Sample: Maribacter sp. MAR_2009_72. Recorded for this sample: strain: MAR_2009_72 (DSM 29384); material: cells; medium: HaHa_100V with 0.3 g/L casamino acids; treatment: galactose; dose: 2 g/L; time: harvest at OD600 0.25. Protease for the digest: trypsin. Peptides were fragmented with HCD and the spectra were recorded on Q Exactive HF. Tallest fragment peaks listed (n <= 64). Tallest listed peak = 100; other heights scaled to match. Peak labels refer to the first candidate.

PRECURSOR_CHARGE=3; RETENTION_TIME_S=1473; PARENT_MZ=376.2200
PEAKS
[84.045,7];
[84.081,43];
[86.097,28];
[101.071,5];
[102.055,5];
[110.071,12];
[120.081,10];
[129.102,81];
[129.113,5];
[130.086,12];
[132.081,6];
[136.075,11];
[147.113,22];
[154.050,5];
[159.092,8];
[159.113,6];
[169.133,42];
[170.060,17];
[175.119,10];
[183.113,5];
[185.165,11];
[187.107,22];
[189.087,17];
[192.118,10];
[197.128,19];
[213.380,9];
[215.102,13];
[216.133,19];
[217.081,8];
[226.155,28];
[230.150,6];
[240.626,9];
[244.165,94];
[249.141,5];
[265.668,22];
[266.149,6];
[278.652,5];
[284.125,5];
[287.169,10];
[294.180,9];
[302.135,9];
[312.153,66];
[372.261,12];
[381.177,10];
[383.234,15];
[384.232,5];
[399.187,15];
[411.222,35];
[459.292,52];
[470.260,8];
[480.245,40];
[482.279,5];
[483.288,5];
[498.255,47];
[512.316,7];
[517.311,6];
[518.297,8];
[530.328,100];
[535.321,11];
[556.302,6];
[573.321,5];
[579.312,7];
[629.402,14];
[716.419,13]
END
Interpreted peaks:
147.113,y1
244.165,y2
372.261,y3
459.292,y4
230.150,y4(2+)
530.328,y5
265.668,y5(2+)
629.402,y6
197.128,b2
312.153,b3
411.222,b4
498.255,b5
129.102,y1-18
130.086,y1-17
226.155,y2-18
512.316,y5-18
480.245,b5-18
579.312,b6-18
169.133,a2
470.260,a5
159.113,int VS-28
187.107,int VS
215.102,int VD
216.133,int SK
284.125,int DVS-18
287.169,int ASK
302.135,int DVS
84.081,imm K-17
Proposed peptides:
1) PVDVSVASKPK, probability 99%
Mods: none; Formula: C50H87N13O16; Precursor error: -1.1 ppm; Explained intensity: 72%; Bonds covered: 9 of 10; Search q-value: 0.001; Observed mass: 1125.638 Da; Cleavage: one end was not made by the enzyme